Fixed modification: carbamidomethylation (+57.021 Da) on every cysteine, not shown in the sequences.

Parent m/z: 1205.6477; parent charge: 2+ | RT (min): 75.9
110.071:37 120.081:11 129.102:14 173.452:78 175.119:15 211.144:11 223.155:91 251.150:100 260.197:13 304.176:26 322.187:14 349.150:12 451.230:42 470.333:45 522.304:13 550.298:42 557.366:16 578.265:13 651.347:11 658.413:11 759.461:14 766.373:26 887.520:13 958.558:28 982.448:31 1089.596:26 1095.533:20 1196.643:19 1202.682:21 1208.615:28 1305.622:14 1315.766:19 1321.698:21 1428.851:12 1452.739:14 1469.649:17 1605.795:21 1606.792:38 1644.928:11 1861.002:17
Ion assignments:
* 260.197 = y(2) +IK
* 470.333 = y(4) +PL
* 557.366 = y(5) +S
* 658.413 = y(6) +T
* 759.461 = y(7) +T
* 887.520 = y(8) +Q
* 958.558 = y(9) +A
* 1089.596 = y(10) +M
* 1202.682 = y(11) +L
* 1315.766 = y(12) +L
* 1428.851 = y(13) +I
* 1644.928 = y(15) +TD
* 1861.002 = y(17) +TD
* 251.150 = b(2) +HI
* 322.187 = b(3) +A
* 451.230 = b(4) +E
* 550.298 = b(5) +V
* 651.347 = b(6) +T
* 766.373 = b(7) +D
* 982.448 = b(9) +TD
* 1095.533 = b(10) +I
* 1208.615 = b(11) +L
* 1321.698 = b(12) +L
* 1452.739 = b(13) +M
* 129.102 = y(1)-H2O
* 304.176 = b(3)-H2O
* 223.155 = a(2)
* 522.304 = a(5)
* 1196.643 = prec-H2O++
* 211.144 = int. PL
* 110.071 = imm. H
Candidates, best first: {"HIAEVTDTDILLMAQTTSPLIK": "confident"}
Modifications: none
Molecular formula: C106H180N26O35S
Calculated mass: 2409.2825 Da
Matched intensity: 79%
Bond coverage: 17 of 21
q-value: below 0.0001
Species: Sulfurospirillum multivorans
Observed mass: 2409.281 Da
Order not fixed by the main ion series: H1-I2, T8-D9, P19-L20, I21-K22

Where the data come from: The study's record names Sulfurospirillum multivorans and Sulfurospirillum cavolei NBRC 109482. Sample conditions: material: cells; extract: crude extract, short SDS gel cleanup. Digestion: trypsin. The instrument in this experiment was Orbitrap Fusion; ions were fragmented by HCD.